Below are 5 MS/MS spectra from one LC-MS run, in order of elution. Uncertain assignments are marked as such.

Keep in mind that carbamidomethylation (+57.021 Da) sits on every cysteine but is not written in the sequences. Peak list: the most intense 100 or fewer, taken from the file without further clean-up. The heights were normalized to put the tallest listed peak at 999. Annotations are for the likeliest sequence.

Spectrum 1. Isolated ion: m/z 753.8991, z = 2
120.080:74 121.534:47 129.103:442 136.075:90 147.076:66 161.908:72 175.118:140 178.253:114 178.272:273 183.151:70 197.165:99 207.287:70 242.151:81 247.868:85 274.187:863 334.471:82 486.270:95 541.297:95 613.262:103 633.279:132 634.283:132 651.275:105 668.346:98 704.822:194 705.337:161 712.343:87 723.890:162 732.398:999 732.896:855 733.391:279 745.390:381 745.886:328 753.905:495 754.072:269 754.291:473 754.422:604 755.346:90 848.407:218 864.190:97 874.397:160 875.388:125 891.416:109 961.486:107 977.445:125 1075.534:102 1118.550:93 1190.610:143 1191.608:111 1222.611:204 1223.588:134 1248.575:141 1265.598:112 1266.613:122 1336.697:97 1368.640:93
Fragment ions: nothing assigned
Sequence: unassigned

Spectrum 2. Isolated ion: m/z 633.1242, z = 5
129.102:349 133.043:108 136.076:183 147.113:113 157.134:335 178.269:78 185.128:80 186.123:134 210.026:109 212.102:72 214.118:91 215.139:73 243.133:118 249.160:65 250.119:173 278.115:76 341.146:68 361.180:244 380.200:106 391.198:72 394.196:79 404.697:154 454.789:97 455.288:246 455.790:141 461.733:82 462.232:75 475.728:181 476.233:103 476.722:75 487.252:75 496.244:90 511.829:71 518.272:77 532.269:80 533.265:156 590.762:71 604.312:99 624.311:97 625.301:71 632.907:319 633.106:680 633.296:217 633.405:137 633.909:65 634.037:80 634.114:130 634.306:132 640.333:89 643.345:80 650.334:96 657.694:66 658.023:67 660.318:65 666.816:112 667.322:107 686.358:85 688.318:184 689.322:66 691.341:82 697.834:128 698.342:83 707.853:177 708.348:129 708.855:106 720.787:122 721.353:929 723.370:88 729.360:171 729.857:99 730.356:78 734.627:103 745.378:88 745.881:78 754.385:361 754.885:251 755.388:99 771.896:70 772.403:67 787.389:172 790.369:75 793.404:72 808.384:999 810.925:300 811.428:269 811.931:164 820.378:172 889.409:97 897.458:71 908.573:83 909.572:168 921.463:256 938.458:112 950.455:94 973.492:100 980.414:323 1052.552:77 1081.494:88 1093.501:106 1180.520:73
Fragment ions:
147.113 → y1 +K
973.492 → y9
487.252 → y9 2+
707.853 → y13 2+
793.404 → y14 2+ +K[+43.0058]
185.128 → b2 +AL
688.318 → b6
787.389 → b7 +V
394.196 → b7 2+
950.455 → b8 +Y
475.728 → b8 2+
532.269 → b9 2+ +L
625.301 → b11 2+ +EG
129.102 → y1-H2O
518.272 → y4-H2O
666.816 → b12-H2O 2+
723.370 → b13-H2O 2+
157.134 → a2
133.043 → imm(C(cam))
136.076 → imm(Y)
476.233 → b8 2+ isotope
667.322 → b12-H2O 2+ isotope
689.322 → b6 isotope
708.348 → y13 2+ isotope
708.855 → y13 2+ 2nd isotope
Sequence: ALNDHHVYLEGTLLK[+43.0058]PNMVTAGHACTKK
Match confidence: unlikely, 30%
Other candidates: another sequence or form - likely, 70%

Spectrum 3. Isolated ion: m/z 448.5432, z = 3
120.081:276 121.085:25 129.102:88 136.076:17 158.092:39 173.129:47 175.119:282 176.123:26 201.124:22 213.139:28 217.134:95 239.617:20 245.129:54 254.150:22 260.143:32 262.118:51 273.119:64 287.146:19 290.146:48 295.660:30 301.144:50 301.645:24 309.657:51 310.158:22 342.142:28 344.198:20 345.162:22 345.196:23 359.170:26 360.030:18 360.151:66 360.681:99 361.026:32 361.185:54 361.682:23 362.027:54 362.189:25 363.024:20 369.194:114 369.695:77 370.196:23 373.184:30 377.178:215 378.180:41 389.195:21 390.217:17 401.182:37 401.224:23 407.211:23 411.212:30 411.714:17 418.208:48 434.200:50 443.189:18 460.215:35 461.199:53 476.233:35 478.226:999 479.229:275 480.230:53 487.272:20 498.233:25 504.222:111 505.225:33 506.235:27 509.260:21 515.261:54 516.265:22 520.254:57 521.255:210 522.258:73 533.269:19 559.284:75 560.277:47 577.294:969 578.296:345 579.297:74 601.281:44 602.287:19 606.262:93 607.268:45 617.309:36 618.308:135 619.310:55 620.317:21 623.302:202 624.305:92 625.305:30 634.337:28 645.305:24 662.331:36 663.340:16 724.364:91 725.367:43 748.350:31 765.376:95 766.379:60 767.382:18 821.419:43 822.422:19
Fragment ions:
175.119 → y1 +R
290.146 → y2 +D
377.178 → y3 +S
478.226 → y4 +T
239.617 → y4 2+
577.294 → y5 +V
724.364 → y6 +F
821.419 → y7 +P
411.212 → y7 2+
158.092 → y1-NH3
273.119 → y2-NH3
359.170 → y3-H2O
360.151 → y3-NH3
460.215 → y4-H2O
461.199 → y4-NH3
559.284 → y5-H2O
173.129 → int. VT-CO
201.124 → int. VT
217.134 → int. PF-CO
245.129 → int. PF
262.118 → int. FN
344.198 → int. PFV
120.081 → imm(F)
121.085 → imm(F) isotope
176.123 → y1 isotope
378.180 → y3 isotope
411.714 → y7 2+ isotope
479.229 → y4 isotope
480.230 → y4 2nd isotope
578.296 → y5 isotope
579.297 → y5 2nd isotope
725.367 → y6 isotope
822.422 → y7 isotope
Sequence: MEFNPFVTSDR picked at isotope +1
Match confidence: confident, 99%

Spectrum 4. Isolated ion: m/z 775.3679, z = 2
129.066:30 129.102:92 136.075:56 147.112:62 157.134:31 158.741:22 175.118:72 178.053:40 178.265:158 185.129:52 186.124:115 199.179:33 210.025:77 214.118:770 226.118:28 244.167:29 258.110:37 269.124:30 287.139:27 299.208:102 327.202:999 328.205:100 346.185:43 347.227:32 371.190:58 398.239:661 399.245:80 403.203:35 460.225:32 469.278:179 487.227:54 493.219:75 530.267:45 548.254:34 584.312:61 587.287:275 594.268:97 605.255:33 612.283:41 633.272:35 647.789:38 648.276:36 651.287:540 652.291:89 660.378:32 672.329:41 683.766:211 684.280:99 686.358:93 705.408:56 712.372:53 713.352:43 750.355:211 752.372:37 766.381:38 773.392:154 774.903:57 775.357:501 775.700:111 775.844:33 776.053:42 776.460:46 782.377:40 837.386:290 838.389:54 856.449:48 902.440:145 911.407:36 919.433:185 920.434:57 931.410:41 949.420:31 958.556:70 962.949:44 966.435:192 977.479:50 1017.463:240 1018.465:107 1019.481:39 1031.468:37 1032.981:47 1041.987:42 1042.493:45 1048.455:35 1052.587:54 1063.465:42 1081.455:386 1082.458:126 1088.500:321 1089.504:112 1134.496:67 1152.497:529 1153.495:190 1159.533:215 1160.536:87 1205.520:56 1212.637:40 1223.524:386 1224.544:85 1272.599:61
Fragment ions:
175.118 → y1 +R
346.185 → y3 +GN
493.219 → y4 +M[+15.9949]
594.268 → y5 +T
651.287 → y6 +G
750.355 → y7 +V
837.386 → y8 +S
966.435 → y9 +E
1081.455 → y10 +D
1152.497 → y11 +A
1223.524 → y12 +A
214.118 → b2 +[+43.0058]-GI
327.202 → b3 +L
398.239 → b4 +A
469.278 → b5 +A
584.312 → b6 +D
713.352 → b7 +E
530.267 → y5-CH4SO
587.287 → y6-CH4SO
633.272 → y6-H2O
686.358 → y7-CH4SO
773.392 → y8-CH4SO
1017.463 → y10-CH4SO
1088.500 → y11-CH4SO
1134.496 → y11-H2O
1159.533 → y12-CH4SO
1205.520 → y12-H2O
782.377 → b8-H2O
186.124 → a2
299.208 → a3
157.134 → int. LA-CO
185.129 → int. LA
258.110 → int. AAD
371.190 → int. LAAD
328.205 → b3 isotope
399.245 → b4 isotope
652.291 → y6 isotope
838.389 → y8 isotope
1018.465 → y10-CH4SO isotope
1082.458 → y10 isotope
1089.504 → y11-CH4SO isotope
1153.495 → y11 isotope
1160.536 → y12-CH4SO isotope
Sequence: [+43.0058]-GILAADESVGTM[+15.9949]GNR
Match confidence: probable, 90%

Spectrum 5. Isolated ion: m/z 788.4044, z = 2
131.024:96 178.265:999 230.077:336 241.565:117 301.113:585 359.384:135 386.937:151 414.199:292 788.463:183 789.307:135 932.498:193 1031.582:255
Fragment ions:
932.498 → y9
1031.582 → y10 +V
230.077 → b2 +[+43.0058]-DA
301.113 → b3 +A
414.199 → b4 +L
Sequence: [+43.0058]-DAALMVTNDGATILK
Match confidence: possible, 40%
Other candidates: another sequence or form - possible, 60%

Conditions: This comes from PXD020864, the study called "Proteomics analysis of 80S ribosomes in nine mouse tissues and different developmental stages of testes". Sample origin: Mus musculus. The study profiles the protein composition of 80S monosomes purified from nine adult mouse tissues to look for tissue-specific ribosome heterogeneity. It also profiles testes at 1, 2, 3 and 4 weeks after birth to follow ribosome composition during testis development. Experimental condition: material: liver; time: adult; extract: 80S ribosome (monosome) proteins. The proteins underwent trypsin digestion. The peptide ions were fragmented by HCD; the mass spectrometer was Orbitrap Fusion Lumos.